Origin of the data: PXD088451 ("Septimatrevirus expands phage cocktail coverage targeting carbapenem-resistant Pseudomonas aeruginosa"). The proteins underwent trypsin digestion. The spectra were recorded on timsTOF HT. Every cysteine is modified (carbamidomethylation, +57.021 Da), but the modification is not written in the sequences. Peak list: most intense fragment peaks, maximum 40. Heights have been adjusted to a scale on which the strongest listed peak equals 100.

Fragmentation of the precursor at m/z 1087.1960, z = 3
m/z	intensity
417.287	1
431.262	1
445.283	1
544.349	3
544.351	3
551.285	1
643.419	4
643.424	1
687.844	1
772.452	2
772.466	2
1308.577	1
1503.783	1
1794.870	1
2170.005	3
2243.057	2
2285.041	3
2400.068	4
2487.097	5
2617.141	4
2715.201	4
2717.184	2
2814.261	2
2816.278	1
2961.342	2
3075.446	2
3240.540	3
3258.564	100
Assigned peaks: none
First choice: no reliable match
Measured neutral mass: 3258.566 Da